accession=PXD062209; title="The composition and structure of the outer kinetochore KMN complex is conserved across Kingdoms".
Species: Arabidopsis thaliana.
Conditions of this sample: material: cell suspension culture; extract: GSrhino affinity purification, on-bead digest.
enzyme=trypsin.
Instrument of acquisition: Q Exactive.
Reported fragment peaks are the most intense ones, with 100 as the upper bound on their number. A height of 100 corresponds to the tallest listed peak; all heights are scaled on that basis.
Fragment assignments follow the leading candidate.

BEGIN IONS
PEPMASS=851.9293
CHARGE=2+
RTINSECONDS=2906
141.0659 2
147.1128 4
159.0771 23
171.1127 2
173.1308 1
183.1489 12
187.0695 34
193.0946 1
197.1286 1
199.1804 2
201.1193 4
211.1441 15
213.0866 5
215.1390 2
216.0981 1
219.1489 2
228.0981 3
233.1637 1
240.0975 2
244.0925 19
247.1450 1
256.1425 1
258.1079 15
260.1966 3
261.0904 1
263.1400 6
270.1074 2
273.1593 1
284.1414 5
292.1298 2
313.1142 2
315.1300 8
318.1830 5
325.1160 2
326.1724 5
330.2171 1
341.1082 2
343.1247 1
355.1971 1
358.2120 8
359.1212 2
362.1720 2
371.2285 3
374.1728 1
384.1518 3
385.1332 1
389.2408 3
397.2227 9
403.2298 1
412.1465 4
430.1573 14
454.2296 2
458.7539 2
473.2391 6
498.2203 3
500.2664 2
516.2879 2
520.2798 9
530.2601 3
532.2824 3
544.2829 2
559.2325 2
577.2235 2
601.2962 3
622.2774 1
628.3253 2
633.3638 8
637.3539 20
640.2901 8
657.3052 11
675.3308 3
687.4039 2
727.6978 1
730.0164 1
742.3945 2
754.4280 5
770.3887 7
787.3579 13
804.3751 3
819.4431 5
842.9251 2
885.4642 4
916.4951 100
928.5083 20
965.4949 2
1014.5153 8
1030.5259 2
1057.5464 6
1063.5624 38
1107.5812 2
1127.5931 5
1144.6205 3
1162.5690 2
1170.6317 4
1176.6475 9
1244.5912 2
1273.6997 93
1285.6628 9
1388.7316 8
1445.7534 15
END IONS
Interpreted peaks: y1 +K 147.1128 | y2 +I 260.1966 | y3 +E 389.2408 | y4 +M 520.2798 | y5 +L 633.3638 | y6 +W 819.4431 | y7 +P 916.4951 | y7^2 458.7539 | y8 +F 1063.5624 | y8^2 532.2824 | y9 +L 1176.6475 | y10 +P 1273.6997 | y10^2 637.3539 | y11 +D 1388.7316 | y12 +G 1445.7534 | b2 +DA 187.0695 | b3 +A 258.1079 | b4 +G 315.1300 | b5 +D 430.1573 | b7 +PL 640.2901 | b8 +F 787.3579 | y3-H2O 371.2285 | b3-H2O 240.0975 | b5-H2O 412.1465 | b7-H2O 622.2774 | a2 159.0771 | precursor-H2O^2 842.9251 | internal PL-CO 183.1489 | internal PL 211.1441 | internal DP 213.0866 | internal AGD 244.0925 | internal PW-CO 256.1425 | internal ME 261.0904 | internal GDP 270.1074 | internal PW 284.1414 | internal DPL 326.1724 | internal PLF 358.2120 | internal LME 374.1728 | internal PWL 397.2227 | internal DPLF 473.2391 | internal PWLME 657.3052 | internal PLFPWL 754.4280 | internal PWLMEI 770.3887
Possible peptides:
1) DAAGDPLFPWLMEIK | 0.99
Molecular formula: C80H119N17O22S | Calculated mass: 1701.8436 Da | Error: +0.2 ppm | Matched intensity: 78% | Neutral mass: 1701.844 Da